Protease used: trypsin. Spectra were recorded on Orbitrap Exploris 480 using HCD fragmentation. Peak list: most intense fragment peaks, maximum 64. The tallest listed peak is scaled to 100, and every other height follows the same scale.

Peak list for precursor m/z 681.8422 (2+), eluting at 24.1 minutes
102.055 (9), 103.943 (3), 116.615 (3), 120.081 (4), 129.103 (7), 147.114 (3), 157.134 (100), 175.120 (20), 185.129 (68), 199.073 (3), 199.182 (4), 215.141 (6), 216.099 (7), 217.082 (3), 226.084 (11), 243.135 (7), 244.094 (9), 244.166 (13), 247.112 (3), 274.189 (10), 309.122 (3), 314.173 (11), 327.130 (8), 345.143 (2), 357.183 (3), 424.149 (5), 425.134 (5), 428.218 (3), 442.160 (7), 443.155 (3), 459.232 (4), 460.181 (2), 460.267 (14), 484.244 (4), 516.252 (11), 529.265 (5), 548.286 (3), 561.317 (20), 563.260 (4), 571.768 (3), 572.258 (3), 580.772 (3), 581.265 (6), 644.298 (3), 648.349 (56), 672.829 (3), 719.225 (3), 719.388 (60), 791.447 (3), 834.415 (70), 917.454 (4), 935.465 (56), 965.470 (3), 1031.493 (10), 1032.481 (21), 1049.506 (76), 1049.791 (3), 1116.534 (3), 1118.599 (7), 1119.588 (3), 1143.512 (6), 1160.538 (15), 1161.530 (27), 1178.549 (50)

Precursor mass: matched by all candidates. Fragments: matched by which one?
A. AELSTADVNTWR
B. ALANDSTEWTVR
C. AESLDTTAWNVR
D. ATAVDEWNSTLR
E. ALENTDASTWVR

E: ALENTDASTWVR. Tally of matched b and y ions: 3 for A, 6 for B, 2 for C, 1 for D and 15 for E.

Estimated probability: 0.99
Peak labels:
ion	m/z
a2	157.134
y9	1049.506
y7	834.415
b2	185.129
y6	719.388
y5	648.349
y8	935.465
y10	1178.549
y10-NH3	1161.530
y9-NH3	1032.481
y1	175.120
y4	561.317
y10-H2O	1160.538
y3	460.267
b3	314.173
EN-H2O internal	226.084
y9-H2O 2+	516.252
y2	274.189
y9-H2O	1031.493
EN internal	244.094
immonium E	102.055
ENT-H2O internal	327.130
LE internal	243.135
NT internal	216.099
y10-NH3 2+	581.265
LE-CO internal	215.141
b5	529.265
y8-H2O	917.454
y8-H2O 2+	459.232
precursor-H2O 2+	672.829
b6	644.298
y10-H2O 2+	580.772
b4	428.218
TD-H2O internal	199.073
TD internal	217.082
ENT internal	345.143